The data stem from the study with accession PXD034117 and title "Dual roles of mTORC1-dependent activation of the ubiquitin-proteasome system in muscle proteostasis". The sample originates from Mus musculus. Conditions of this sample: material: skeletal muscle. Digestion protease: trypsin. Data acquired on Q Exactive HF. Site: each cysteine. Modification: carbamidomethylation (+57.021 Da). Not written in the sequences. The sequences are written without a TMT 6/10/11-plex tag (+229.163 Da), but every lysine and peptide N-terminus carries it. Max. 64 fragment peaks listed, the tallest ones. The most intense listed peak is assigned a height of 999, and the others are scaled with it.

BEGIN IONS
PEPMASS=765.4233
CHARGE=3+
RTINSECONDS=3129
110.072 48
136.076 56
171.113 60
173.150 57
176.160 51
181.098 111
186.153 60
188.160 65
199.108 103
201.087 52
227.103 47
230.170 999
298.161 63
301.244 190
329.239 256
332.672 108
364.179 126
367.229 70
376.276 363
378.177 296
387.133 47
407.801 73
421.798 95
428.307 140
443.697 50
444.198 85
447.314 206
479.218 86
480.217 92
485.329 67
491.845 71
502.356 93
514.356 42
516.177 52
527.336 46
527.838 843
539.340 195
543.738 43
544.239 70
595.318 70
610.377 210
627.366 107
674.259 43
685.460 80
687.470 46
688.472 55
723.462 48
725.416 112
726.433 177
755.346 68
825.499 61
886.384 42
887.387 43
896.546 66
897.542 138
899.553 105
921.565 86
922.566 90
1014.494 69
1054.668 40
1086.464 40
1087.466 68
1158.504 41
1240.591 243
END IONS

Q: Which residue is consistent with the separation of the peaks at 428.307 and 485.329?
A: Here the gap is 57.022, a match for glycine (G) with its residue mass of 57.021.

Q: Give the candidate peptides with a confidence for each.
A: VVGKPDPECEWYK
Probability correct: 0.99

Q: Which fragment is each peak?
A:
ion	m/z
immonium Y	136.08
whole tag	230.17
a(1)	301.24
b(1)	329.24
y(1)	376.28
internal PEC	387.13
b(4) 2+	421.80
b(2)	428.31
b(3)	485.33
internal VGK	514.36
internal PECE	516.18
b(6) 2+	527.84
y(2)	539.34
internal GKPD	627.37
y(3)	725.42
y(5)	1014.49
b(6)	1054.67
y(7)	1240.59